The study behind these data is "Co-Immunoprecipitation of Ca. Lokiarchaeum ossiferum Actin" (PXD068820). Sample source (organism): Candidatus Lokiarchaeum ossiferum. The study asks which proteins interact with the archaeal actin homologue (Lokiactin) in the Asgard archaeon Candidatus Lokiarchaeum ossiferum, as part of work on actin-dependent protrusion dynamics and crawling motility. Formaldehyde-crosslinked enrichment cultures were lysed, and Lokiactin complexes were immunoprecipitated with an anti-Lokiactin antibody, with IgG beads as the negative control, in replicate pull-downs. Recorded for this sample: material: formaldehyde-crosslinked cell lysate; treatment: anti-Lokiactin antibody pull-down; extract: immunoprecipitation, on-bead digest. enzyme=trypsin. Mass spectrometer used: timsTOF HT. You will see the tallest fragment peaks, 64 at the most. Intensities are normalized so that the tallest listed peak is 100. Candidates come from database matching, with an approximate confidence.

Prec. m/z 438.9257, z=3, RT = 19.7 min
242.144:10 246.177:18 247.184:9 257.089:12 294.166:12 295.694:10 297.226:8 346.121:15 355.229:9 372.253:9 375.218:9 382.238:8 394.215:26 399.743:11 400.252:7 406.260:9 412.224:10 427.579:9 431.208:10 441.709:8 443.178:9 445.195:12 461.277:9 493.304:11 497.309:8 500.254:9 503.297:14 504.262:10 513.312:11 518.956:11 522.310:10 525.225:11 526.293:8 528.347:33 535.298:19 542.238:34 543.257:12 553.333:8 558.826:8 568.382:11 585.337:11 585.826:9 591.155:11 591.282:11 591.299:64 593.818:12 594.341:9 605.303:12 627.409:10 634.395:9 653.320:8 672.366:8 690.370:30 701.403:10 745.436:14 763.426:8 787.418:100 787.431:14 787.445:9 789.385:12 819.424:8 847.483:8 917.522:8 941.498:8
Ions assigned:
787.42 y7
591.30 y5
528.35 b5
690.37 y6
394.22 y7^2+
535.30 b10^2+
246.18 y2
346.12 int SEE
445.20 int VSEE
504.26 y4
375.22 y3
406.26 b8^2+
526.29 b10-H2O^2+
382.24 b4-H2O
672.37 y6-H2O
400.25 b4
Putative peptide: KASLKPVSEEVK (confident, 99%)
PTMs: none
Calculated monoisotopic mass: 1313.7555 Da
Backbone bonds with an ion: 7 of 11
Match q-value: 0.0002
Source protein: Uncharacterized protein (NEF87_004051, A0ABY6HWK5)
Precursor neutral mass: 1313.755 Da
Order taken from the database: K1-L4, V11-K12